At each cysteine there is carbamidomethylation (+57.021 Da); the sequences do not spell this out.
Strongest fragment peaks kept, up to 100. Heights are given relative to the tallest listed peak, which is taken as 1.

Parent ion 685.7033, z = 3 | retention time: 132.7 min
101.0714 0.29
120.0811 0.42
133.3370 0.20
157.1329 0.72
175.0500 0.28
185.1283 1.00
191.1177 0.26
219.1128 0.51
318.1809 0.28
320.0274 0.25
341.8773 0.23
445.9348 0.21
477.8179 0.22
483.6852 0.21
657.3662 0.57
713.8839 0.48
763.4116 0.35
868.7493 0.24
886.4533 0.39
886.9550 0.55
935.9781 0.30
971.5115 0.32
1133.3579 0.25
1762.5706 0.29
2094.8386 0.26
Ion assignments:
a2: 157.1329
b2: 185.1283
y6: 657.3662
y13^2: 713.8839
y14^2: 763.4116
y16^2: 886.4533
y16^2 iso1: 886.9550
y17^2: 935.9781
y18^2: 971.5115
Top hit: IAVDMVNEGLIDKPTAVNR
Estimated probability: 90%
Modifications: none
Elemental formula: C88H151N25O29S
Theoretical neutral mass: 2054.0830 Da
Error: +2.5 ppm
Matched intensity: 51%
Cleavages seen: 6 of 18
Protein: pyruvate, phosphate dikinase (LOC112282274, A0A2K1KKP9)
Protein positions: 446-464
Species: Physcomitrium patens
Measured neutral mass: 2054.088 Da

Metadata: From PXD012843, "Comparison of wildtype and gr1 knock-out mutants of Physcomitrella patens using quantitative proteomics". Species sampled: Physcomitrium patens. Sample details: material: protonema; treatment: low light; mixed genotypes: wild type background (plastid roGFP2 sensor line) and gr1 knockout. Proteins were cut into peptides with trypsin. Fragmentation by HCD; spectra measured on Q Exactive.